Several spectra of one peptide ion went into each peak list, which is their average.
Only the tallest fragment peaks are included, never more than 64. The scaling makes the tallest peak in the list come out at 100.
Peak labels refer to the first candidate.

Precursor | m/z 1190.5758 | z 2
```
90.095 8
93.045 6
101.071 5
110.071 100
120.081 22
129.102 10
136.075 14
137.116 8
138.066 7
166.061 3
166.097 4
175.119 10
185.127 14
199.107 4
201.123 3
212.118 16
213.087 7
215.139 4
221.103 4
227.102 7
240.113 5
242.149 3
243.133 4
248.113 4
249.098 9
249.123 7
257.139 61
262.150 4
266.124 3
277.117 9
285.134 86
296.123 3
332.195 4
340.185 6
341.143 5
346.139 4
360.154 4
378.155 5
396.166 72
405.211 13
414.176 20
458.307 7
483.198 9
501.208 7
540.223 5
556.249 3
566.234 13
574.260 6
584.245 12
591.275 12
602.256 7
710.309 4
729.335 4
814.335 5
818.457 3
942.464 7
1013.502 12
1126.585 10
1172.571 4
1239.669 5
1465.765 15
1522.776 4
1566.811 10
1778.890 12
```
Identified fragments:
  185.127 y1+
  405.211 y3+
  591.275 y5+
  942.464 y8+
  1013.502 y9+
  1126.585 y10+
  1239.669 y11+
  1465.765 y13+
  1566.811 y14+
  1778.890 y16+
  285.134 b2+
  414.176 b3+
  501.208 b4+
  602.256 b5+
  814.335 b7+
  396.166 b3-H2O+
  483.198 b4-H2O+
  584.245 b5-H2O+
  257.139 a2+
  574.260 a5+
  199.107 int(TP)
  213.087 int(PD)
  215.139 int(TI)
  227.102 int(PE)
  243.133 int(EI)
  249.123 int(FE-CO)
  277.117 int(FE)
  340.185 int(PEI)
  540.223 int(PDTPE)
  110.071 imm. H
  120.081 imm. F
  136.075 imm. Y
Rank 1: HFESTPDTPEIIATIHGEGYR(+10.01)
Estimated confidence: high, 99%
Modified residues: a heavy SILAC label on R21
Molecular formula: C99[13C]6H156N24[15N]4O35
Calculated monoisotopic mass: 2379.1371 Da
Matched intensity: 76%
Protein: Aerobic respiration control protein ArcA (arcA, P0A9Q1)
Location: 211-231
Residues whose order the peaks leave open: H1-F2, P6-D7, P9-E10, T14-H16, G17-E18, G19-Y20

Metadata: Sampled organism(s): Escherichia coli. Peptide fragmentation: HCD.